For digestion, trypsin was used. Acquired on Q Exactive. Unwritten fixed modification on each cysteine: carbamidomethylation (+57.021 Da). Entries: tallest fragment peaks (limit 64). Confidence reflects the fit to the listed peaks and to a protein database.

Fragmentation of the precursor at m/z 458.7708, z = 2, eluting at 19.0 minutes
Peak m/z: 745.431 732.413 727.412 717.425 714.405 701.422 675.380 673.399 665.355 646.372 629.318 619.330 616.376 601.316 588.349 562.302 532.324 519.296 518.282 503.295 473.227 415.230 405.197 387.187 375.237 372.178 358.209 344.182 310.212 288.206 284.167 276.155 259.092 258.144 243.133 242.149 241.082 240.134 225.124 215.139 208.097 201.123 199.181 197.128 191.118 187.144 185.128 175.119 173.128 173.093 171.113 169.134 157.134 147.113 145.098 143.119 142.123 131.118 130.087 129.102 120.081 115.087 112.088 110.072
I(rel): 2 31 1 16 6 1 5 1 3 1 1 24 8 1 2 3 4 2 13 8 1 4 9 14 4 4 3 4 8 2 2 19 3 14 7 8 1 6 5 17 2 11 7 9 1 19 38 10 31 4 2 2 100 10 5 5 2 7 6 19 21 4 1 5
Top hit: ALLTLEEK
Estimated confidence: 99%
Explained intensity: 64%
Bond coverage: 6 of 7
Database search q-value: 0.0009
Residues the ladder does not order: A1-L2
Ion assignments: a(2) = 157.134, b(2) = 185.128, y(6) = 732.413, y(5) = 619.330, y(2) = 276.155, y(1)-H2O = 129.102, internal LT-CO = 187.144, internal LT = 215.139, y(3)-H2O = 387.187, y(2)-H2O = 258.144, y(4) = 518.282, y(1) = 147.113, y(3) = 405.197, internal LT-H2O = 197.128, internal LE = 243.133, y(1)-NH3 = 130.087, y(6)-H2O = 714.405, internal LE-H2O = 225.124, internal TLE = 344.182, internal LEE = 372.178, internal EE = 259.092, internal EE-H2O = 241.082, internal TLEE = 473.227, y(5)-H2O = 601.316
Probably mixed in: IQIFGPNK, 2+, precursor 458.77. Ions: b(2) = 242.149, y(3) = 358.209, y(4) = 415.230, y(5) = 562.302, y(6) = 675.380